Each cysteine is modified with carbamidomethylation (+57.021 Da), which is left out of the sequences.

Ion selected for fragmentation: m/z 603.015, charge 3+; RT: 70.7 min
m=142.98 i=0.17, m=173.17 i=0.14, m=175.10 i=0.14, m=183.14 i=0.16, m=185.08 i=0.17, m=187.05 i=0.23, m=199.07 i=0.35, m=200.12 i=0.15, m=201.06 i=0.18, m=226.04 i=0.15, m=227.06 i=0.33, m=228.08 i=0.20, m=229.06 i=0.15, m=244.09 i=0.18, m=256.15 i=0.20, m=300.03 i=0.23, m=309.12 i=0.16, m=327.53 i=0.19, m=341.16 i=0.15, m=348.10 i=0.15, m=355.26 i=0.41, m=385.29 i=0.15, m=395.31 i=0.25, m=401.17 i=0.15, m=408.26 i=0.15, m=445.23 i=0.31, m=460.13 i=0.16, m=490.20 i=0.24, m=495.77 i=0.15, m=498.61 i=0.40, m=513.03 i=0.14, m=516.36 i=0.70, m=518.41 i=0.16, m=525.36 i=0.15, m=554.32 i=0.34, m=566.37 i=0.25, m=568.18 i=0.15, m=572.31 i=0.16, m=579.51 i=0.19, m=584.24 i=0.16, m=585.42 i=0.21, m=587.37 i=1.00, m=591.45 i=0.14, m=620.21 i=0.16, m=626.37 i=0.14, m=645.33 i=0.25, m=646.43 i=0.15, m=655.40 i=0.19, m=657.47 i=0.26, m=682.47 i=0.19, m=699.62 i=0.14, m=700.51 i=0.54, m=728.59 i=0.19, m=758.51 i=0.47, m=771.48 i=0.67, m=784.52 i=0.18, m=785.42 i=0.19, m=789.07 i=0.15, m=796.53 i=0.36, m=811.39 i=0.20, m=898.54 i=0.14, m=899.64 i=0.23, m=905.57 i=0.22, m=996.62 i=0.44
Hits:
1. LLQVVEEPQALAAFLR[+10.0083] [firm]
Mods: a heavy SILAC label on R16
Matched intensity: 42%
Protein: Glutamate-rich WD repeat-containing protein 1 (GRWD1, Q9BQ67)
Stretches of unproven order: V4-E7, F14-L15
Peak labels:
587.37 y5
516.36 y4
771.48 y7
700.51 y6
996.62 y9
355.26 b3
498.61 y9++
199.07 a2
554.32 b10++
227.06 b2
445.23 y3
899.64 y8
811.39 b7
682.47 b6 or y6-H2O
185.08 y1
525.36 a5

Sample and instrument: The sample under study is from Homo sapiens. Experimental condition: strain: HEK293 Flp-In T-REx; material: whole cell lysate; medium: SILAC DMEM high glucose with 10% dialyzed FBS; time: 72 h after siRNA transfection; silac mix: TRABD siRNA versus non-targeting siRNA. Proteins were subjected to digestion with trypsin. Acquisition details: instrument Orbitrap Ascend, fragmentation HCD. Fragment m/z values are accurate only to about 0.5.